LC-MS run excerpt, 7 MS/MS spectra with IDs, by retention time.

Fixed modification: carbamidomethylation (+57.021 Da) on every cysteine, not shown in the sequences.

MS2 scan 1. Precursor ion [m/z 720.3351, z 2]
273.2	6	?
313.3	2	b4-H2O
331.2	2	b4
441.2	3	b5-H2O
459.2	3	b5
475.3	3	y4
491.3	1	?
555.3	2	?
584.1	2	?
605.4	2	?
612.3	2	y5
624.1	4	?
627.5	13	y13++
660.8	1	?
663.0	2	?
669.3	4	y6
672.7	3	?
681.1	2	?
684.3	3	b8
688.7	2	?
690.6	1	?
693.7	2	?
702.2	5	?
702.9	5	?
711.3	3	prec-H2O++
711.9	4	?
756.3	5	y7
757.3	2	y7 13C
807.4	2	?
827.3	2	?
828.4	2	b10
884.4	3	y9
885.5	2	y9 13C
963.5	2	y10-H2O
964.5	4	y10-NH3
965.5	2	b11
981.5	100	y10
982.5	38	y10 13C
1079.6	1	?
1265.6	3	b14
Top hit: GESGKPGASGHNGER
Est. probability: 99%
Source protein: Collagen alpha-1(III) chain (Col3a1, P08121)

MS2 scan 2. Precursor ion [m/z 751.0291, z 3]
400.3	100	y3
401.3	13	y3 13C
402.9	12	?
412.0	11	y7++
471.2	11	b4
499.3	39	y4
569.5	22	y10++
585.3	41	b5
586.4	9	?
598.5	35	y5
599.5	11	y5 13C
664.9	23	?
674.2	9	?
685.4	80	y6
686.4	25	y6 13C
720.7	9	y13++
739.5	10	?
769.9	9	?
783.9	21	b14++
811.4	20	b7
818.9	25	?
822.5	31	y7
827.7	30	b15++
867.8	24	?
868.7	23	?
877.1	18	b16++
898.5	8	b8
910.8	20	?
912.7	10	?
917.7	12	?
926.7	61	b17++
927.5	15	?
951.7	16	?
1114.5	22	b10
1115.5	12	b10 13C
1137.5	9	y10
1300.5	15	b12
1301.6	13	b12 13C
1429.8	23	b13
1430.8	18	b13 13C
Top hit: RSQVNPESSEGEEHSVVPQR
Est. probability: 99%
Source protein: Filaggrin family member 2 (Flg2, A0AAA9WWH7)

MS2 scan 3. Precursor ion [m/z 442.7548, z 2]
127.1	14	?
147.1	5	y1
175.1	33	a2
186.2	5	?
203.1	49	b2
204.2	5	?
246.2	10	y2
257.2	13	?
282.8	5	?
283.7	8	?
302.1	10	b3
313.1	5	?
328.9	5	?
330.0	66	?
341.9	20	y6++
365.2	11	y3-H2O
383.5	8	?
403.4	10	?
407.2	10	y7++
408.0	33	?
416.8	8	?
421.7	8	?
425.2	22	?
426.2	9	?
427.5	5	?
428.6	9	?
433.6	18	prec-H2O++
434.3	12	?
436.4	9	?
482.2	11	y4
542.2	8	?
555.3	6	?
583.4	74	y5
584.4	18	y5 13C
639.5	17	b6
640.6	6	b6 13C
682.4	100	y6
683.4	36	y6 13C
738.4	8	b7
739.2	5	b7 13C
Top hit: AMVTVHVK
Est. probability: 99%
Source protein: Desmocollin-3 (Dsc3, P55850)

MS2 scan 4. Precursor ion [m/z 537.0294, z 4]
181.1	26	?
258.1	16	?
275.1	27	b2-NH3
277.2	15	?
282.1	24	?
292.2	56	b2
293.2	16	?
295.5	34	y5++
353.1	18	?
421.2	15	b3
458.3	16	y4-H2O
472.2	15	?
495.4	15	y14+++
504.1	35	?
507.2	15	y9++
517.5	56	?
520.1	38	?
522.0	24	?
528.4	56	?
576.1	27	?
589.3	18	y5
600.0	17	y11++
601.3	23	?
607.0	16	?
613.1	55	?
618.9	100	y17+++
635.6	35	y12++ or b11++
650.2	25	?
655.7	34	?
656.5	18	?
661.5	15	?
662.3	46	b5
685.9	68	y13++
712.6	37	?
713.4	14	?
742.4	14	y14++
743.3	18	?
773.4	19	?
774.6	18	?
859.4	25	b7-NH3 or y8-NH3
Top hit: YQELQITAGKHGDDLKNSK
Est. probability: 99%
Source protein: Keratin, type II cytoskeletal 1b (Krt77, Q6IFZ6)

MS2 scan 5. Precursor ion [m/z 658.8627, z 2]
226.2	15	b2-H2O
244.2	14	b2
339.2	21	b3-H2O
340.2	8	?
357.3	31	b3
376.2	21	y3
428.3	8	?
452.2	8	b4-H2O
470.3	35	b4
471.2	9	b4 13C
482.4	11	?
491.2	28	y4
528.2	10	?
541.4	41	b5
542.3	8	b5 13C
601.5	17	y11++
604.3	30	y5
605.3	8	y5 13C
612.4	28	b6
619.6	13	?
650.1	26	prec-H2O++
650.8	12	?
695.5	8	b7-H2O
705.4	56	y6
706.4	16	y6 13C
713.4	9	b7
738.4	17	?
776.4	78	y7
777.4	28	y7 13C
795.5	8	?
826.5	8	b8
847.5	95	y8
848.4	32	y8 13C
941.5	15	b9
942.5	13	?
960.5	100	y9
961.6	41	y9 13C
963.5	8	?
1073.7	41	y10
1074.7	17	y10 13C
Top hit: DKILAATIDNSR
Est. probability: 99%
Source protein: Keratin, type I cytoskeletal 15 (Krt15, Q61414)

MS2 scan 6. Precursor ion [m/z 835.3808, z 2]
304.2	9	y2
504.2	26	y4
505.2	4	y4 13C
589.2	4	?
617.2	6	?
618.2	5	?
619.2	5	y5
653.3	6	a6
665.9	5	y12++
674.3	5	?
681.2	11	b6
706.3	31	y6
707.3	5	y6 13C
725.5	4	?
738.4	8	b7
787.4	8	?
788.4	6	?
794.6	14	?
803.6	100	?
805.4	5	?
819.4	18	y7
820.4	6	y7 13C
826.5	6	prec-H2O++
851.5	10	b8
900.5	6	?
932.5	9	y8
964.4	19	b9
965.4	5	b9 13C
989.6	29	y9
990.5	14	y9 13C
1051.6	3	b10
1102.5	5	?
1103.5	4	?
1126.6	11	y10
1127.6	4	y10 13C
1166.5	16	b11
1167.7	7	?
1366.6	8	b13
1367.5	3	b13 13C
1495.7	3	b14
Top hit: (pyro)-QVEGM(ox)HGLISDAEER
Est. probability: 99%
Source protein: Keratin, type II cytoskeletal 1b (Krt77, Q6IFZ6)

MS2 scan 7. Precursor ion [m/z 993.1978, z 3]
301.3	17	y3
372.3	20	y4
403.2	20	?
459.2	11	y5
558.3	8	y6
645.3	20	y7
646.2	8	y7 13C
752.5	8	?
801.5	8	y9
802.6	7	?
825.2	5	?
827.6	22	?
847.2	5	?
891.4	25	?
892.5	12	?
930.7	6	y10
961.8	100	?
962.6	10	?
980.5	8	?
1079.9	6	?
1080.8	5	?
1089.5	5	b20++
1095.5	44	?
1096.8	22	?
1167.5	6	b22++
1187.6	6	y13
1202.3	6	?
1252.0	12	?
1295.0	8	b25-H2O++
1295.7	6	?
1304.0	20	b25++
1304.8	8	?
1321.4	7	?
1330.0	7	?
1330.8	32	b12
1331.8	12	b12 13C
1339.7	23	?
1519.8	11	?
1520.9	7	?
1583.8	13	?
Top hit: ALLPDTEYKVTVTPVYTVGEGVSVSAPGK
Est. probability: 90%
Source protein: Collagen alpha-1(XIV) chain (Col14a1, Q80X19)

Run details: Species: Mus musculus. The protein sample was treated with trypsin for digestion. Fragmentation type: CID. The fragment scans are low resolution (about ±0.5 m/z).